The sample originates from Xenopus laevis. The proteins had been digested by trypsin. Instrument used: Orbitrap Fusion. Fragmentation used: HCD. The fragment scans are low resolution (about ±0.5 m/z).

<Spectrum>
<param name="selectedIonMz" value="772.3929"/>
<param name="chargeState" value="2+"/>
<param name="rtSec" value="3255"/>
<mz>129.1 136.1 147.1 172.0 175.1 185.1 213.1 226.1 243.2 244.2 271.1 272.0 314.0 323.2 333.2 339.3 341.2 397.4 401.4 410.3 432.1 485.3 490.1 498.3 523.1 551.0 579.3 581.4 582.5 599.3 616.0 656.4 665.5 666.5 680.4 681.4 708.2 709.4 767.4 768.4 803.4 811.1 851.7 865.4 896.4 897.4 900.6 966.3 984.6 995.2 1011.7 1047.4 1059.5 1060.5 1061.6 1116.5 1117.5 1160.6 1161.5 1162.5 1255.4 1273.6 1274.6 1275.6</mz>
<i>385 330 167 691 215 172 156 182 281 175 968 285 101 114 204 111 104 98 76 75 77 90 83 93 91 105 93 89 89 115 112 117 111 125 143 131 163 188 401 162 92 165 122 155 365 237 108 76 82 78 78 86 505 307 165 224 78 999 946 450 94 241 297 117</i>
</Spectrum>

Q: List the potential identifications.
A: GNVITYESTFVSAR (prob. 0.99)

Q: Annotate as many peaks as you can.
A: 175.1 [y1], 333.2 [y3], 432.1 [y4], 579.3 [y5], 680.4 [y6], 767.4 [y7], 896.4 [y8], 1059.5 [y9], 1160.6 [y10], 1273.6 [y11], 172.0 [b2], 271.1 [b3], 485.3 [b5], 243.2 [a3], 136.1 [imm Y], 768.4 [y7 iso1], 897.4 [y8 iso1], 1060.5 [y9 iso1]